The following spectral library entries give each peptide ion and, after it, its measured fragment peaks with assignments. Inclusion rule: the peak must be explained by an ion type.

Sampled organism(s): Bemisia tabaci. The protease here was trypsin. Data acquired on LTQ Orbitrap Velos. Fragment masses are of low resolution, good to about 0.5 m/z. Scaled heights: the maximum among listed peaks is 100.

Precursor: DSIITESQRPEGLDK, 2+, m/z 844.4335
512.2 14 b5-H2O
579.7 7 y10^2
630.4 29 y11^2
640.3 9 y6-H2O
658.3 52 y6
659.4 8 y6 M+1
687.0 63 y12^2
743.3 7 y13^2
787.0 100 y14^2
797.3 6 y7-NH3
814.3 35 y7
815.4 8 y7 M+1
835.6 76 prec-H2O^2
925.5 7 y8-NH3
942.4 10 y8
1011.3 8 y9-H2O
1012.4 17 b9-H2O or y9-NH3
1029.4 52 y9
1030.4 73 b9
1031.3 24 b9 M+1
1140.4 7 y10-H2O
1141.4 7 y10-NH3
1158.4 27 y10
1159.5 8 y10 M+1
1241.4 10 y11-H2O
1242.4 9 y11-H2O M+1
1256.4 27 b11
1257.5 14 b11 M+1
1259.4 52 y11
1260.4 34 y11 M+1
1313.5 6 b12
1372.5 15 y12
1373.5 12 y12 M+1
1426.6 18 b13
1427.5 15 b13 M+1
1541.5 27 b14
1542.5 25 b14 M+1
Match probability: 90%

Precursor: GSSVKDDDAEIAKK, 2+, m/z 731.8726
275.2 4 y2
459.4 14 y4
556.3 8 b6-H2O
566.9 32 y10^2
574.2 11 b6
588.4 4 y5
616.4 19 y11^2
659.4 53 y6
660.3 18 y6 M+1
689.3 16 b7
690.3 4 b7 M+1
703.6 4 y13^2
723.0 100 prec-H2O^2
774.4 17 y7
775.5 5 y7 M+1
786.3 4 b8-H2O
787.3 6 b8-NH3
804.3 27 b8
805.3 7 b8 M+1
858.3 5 b9-NH3
875.4 3 b9
889.4 24 y8
890.4 8 y8 M+1
986.3 8 b10-H2O or y9-H2O
1004.3 75 y9 or b10
1117.3 22 b11
1118.4 11 b11 M+1
1132.4 23 y10
1133.4 15 y10 M+1
1170.3 9 b12-H2O
1188.3 32 b12
1189.4 13 b12 M+1
1316.4 16 b13
1317.5 9 b13 M+1
Match probability: 99%